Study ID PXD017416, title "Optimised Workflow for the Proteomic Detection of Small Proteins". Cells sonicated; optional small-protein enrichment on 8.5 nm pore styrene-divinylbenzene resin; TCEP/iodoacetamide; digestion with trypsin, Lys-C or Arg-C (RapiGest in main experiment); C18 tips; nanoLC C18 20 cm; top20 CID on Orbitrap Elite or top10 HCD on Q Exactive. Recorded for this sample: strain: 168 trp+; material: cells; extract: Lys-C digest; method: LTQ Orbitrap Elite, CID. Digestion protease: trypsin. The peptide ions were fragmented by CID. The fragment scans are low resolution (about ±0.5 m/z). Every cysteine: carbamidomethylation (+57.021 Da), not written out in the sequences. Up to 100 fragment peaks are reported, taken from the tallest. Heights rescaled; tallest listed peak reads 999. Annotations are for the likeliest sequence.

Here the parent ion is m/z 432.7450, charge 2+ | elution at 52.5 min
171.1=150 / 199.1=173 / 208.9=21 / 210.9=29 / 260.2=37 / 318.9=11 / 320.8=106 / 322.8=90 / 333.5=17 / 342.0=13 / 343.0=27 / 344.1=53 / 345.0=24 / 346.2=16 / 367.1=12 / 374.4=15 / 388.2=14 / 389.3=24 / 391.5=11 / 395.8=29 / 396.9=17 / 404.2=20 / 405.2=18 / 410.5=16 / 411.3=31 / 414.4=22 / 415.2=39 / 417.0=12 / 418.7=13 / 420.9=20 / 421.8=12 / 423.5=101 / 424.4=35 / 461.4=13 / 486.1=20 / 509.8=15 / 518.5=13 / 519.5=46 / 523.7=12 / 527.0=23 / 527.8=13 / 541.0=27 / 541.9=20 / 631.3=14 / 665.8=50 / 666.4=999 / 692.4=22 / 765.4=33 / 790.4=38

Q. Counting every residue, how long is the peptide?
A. Peptide length = 8 residues.

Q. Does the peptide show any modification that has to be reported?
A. No modifications to list.

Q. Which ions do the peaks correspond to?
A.
- y6, 666.4
- b2, 199.1
- a2, 171.1
- precursor-H2O(2+), 423.5
- y5, 519.5
- y5(2+), 260.2
- y7, 765.4
- y4, 404.2

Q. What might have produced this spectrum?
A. VVFDVASK (0.98)

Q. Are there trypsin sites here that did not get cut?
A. Zero missed sites.

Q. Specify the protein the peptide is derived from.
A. Asparagine synthetase [glutamine-hydrolyzing] 1 (asnB, P54420), residues 504 to 511.

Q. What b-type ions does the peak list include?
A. b2.

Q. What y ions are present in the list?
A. y4, y5, y6 and y7.